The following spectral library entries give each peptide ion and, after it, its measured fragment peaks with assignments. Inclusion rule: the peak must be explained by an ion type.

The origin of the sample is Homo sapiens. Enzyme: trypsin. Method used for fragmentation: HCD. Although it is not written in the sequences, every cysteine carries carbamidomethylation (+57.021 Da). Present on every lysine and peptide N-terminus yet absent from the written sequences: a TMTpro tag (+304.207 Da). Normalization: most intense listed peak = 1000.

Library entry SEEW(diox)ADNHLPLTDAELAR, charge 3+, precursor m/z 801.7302
{110.071, 803} = imm H; {175.119, 93} = y1; {183.149, 31} = internal LP-CO;
{211.144, 26} = internal LP; {223.155, 31} = internal HL-CO; {224.114, 45} = internal NH-CO;
{251.150, 29} = internal HL; {252.109, 39} = internal NH; {305.214, 32} = whole tag;
{359.240, 46} = y3; {427.217, 19} = internal PLTD; {438.172, 40} = internal ADNH;
{521.289, 45} = b2; {559.318, 195} = y5; {627.296, 38} = internal PLTDAE;
{644.281, 40} = b8-H2O++; {650.332, 138} = b3; {653.285, 53} = b8++;
{674.344, 26} = y6; {775.392, 49} = y7; {850.389, 50} = b4-H2O;
{888.475, 56} = y8; {939.441, 20} = b5; {967.517, 36} = y9-H2O;
{968.507, 37} = y9-NH3; {985.528, 1000} = y9; {1054.464, 80} = b6;
{1098.610, 125} = y10; {1140.513, 22} = a7; {1150.495, 68} = b7-H2O;
{1168.507, 177} = b7; {1535.773, 18} = y14
Chance of being right: 90%